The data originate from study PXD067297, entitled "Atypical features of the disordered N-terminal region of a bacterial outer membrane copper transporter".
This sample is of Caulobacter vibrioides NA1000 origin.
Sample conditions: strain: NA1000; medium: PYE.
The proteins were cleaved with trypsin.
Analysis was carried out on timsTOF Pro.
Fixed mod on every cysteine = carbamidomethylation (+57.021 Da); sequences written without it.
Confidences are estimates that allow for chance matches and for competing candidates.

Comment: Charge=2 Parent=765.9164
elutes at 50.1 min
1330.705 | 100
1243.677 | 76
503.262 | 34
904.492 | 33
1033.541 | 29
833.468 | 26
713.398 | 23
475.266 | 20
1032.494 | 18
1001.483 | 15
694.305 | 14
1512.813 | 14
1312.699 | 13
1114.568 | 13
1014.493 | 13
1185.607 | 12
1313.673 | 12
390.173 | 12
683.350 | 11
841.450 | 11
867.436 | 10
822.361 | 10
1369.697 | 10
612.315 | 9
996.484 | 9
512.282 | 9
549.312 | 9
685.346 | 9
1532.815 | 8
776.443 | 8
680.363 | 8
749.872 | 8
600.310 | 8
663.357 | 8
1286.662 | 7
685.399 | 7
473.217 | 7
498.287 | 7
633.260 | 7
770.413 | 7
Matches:
- TVSPIEAGLNFAVGR (confidence 99%)
Calculated mass: 1529.8202 Da
Intensity explained: 49%
Backbone bonds with an ion: 8 of 14
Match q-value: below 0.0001
From protein: aminomethyltransferase (gcvT, A0A0H3CD57)
Position in protein: 251-265
Observed mass: 1529.818 Da
Peptide ends: one end was not made by the enzyme
Residues the ladder does not order: T1-V2, P4-I5, F11-R15
Peak identities: 498.287 -> b5; 549.312 -> y5; 663.357 -> y6; 680.363 -> b7-H2O; 776.443 -> y7; 833.468 -> y8; 904.492 -> y9; 1033.541 -> y10; 1243.677 -> y12; 1312.699 -> y13-H2O; 1313.673 -> y13-NH3; 1330.705 -> y13